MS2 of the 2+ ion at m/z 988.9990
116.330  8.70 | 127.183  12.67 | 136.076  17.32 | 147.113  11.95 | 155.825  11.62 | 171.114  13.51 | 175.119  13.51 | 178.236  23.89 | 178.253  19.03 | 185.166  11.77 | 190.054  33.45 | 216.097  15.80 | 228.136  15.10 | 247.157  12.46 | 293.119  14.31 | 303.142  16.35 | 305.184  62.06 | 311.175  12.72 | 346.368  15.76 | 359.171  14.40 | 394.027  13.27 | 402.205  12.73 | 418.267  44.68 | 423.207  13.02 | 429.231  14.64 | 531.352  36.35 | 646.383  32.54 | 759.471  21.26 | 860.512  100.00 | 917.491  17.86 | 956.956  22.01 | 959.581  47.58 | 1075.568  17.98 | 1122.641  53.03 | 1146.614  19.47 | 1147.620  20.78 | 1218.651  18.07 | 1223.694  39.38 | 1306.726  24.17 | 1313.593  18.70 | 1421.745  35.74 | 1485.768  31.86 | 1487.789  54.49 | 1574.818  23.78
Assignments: 147.11 -> y1+, 305.18 -> y3+, 418.27 -> y4+, 531.35 -> y5+, 646.38 -> y6+, 759.47 -> y7+, 860.51 -> y8+, 959.58 -> y9+, 1122.64 -> y10+, 1223.69 -> y11+, 1485.77 -> y13+, 171.11 -> b2+, 228.14 -> b3+, 1306.73 -> y12-CH4SO+, 311.18 -> b4-H2O+, 216.10 -> internal GGT, 136.08 -> Y immonium
Plausible peptides:
#1 IGGTYDM(+15.99)TYVTLDILSAK (near certain, 99%)
Modifications: oxidation on M7
Elemental formula: C88H141N19O30S
Mass error: +1.1 ppm
Intensity explained: 53%
Bond coverage: 13 of 17
Order not shown by the fragments: I1-G2, T4-Y5, D6-M7, S16-A17

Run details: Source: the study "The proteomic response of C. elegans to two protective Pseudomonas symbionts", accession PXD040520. The sample is from Caenorhabditis elegans. The protease used was trypsin. The measurements used Orbitrap Fusion Lumos as the mass spectrometer and HCD for fragmentation.